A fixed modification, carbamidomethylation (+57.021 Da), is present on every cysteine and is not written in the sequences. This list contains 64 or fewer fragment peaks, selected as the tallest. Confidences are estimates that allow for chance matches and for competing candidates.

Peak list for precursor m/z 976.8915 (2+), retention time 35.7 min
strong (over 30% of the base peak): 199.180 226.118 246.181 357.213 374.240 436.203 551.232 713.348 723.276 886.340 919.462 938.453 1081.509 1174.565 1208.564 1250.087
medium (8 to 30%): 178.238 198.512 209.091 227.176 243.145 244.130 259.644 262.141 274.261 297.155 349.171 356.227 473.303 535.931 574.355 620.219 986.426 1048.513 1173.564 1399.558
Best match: IINDS[Phospho]DS[Phospho]ESEETVQVK
Confidence in the match: 0.95
PTMs: phosphorylation on S5 and phosphorylation on S7
Formula: C73H123N19O39P2
Calculated monoisotopic mass: 1951.7701 Da
Intensity explained: 33%
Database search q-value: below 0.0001
Protein's organism: Mus musculus
Observed mass: 1951.768 Da
Order not fixed by the main ion series: N3-S7, S9-E11, V15-K16
Annotated peaks:
mz,ion
246.181,y2
374.240,y3
473.303,y4
574.355,y5
919.462,y8
1048.513,y9
227.176,b2
356.227,y3-H2O
357.213,y3-NH3
1399.558,y12-H3PO4
199.180,a2

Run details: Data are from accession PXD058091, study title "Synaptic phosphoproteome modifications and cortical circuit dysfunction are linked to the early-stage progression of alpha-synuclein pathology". This one is from Mus musculus. Experimental condition: strain: C57; material: sensorimotor cortex homogenate; treatment: alpha-synuclein preformed fibrils; time: 3 months post-injection; extract: phosphopeptide enrichment (PolyMAC). Protease for the digest: trypsin. The fragmentation method was HCD, and the measurements were made on Orbitrap Fusion Lumos.